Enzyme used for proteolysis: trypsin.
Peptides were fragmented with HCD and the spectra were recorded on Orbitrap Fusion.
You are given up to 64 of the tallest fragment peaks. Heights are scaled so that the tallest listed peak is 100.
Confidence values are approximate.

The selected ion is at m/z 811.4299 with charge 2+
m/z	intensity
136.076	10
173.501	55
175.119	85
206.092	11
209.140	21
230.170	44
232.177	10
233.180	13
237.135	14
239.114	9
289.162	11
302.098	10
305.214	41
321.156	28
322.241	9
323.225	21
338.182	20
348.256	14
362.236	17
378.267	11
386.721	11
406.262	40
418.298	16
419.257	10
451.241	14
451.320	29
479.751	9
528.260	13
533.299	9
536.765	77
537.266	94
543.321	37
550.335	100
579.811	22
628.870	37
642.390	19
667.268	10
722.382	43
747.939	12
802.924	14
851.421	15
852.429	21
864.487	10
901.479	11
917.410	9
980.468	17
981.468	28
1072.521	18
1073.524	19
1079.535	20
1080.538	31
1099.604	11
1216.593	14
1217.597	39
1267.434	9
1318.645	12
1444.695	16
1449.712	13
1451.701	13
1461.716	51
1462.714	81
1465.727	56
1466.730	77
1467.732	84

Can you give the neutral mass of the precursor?
It comes to 1620.845 Da, via (m/z − 1.00728) × 2.

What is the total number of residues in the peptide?
11 residues long.

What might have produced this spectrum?
[TMTpro]-THVEEGDIVYR
Conf.: 0.99

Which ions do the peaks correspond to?
imm. Y (136.076), y(1) (175.119), internal EGD (302.098), cleaved tag (305.214), y(2)-NH3 (321.156), y(2) (338.182), a(1) (378.267), b(1) (406.262), b(7)++ (536.765), b(7)++ M+1 (537.266), b(2) (543.321), y(4) (550.335), b(3) (642.390), y(6) (722.382), y(7) (851.421), y(8) (980.468), b(7) (1072.521), b(7) M+1 (1073.524), y(9) (1079.535), y(10) (1216.593)